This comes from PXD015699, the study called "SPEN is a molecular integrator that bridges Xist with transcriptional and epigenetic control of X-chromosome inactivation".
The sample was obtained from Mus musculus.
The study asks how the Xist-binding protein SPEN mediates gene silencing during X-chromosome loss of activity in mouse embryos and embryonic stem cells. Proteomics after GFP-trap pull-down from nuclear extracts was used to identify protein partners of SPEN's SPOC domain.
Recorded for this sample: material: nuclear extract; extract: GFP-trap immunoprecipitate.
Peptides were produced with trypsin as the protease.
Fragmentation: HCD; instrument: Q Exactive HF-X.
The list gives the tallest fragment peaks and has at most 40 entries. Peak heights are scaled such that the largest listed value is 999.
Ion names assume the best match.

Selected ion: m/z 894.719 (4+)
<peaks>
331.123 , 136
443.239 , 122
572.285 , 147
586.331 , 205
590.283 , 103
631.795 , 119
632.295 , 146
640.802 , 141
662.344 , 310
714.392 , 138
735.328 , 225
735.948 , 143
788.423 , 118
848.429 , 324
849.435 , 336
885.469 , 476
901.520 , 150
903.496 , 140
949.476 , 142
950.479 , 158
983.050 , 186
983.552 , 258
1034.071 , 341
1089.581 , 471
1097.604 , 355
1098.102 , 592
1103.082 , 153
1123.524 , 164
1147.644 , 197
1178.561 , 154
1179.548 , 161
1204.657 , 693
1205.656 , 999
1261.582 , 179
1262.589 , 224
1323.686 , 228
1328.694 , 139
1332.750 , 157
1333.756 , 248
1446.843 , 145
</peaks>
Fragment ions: 662.34: y11 2+; 1323.69: y11
Ranked matches:
  AAM[Oxidation]EALVVEVSKQPNIISQLDPVNEHMLNTIR	low, 55%
  AAMEALVVEVSKQPNIISQLDPVNEHM[Oxidation]LNTIR	very low, 5%
Apparently also in the isolation window: IASHYYITNDTVQTYNQLLKPTLSEIELFR [z=4] - 572.29: b5; 848.43: b7; 949.48: b8; 1204.66: y10; 1332.75: y11